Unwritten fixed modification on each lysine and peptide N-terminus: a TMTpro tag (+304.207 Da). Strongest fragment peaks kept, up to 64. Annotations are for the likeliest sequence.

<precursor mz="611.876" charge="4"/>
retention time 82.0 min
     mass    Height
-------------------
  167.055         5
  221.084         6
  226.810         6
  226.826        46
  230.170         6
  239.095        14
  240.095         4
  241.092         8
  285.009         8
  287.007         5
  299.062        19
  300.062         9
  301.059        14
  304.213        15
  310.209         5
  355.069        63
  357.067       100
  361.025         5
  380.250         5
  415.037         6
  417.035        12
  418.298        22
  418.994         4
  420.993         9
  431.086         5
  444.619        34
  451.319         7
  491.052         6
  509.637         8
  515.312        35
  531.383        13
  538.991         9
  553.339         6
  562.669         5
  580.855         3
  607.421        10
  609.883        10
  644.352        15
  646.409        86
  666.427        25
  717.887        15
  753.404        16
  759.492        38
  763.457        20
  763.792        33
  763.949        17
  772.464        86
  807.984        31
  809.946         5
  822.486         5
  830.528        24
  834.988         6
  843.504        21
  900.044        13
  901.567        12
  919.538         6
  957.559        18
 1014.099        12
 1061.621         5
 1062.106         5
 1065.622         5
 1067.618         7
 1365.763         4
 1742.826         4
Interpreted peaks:
304.213 y2^2
418.298 b1
444.619 y8^3
515.312 y10^3
531.383 b2
538.991 y11^3
553.339 y6^2
562.669 y12^3
607.421 y2
609.883 y7^2
646.409 b3
666.427 y8^2
759.492 b4
763.457 y10-H2O^2
763.949 y10-NH3^2
772.464 y10^2
807.984 y11^2
830.528 b5
834.988 y12-NH3^2
843.504 y12^2
900.044 y13^2
901.567 b6
919.538 b14^2
957.559 y14^2
1014.099 y15^2
Sequences that fit:
#1 LLDLAAPDIIVRNEKR | 0.99
Mods: only the fixed ones
Chemical formula: C97[13C]14H192N26[15N]4O30
Bonds covered: 10 of 15

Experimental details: The protein sample was treated with trypsin for digestion. Spectra were acquired on Orbitrap Fusion Lumos.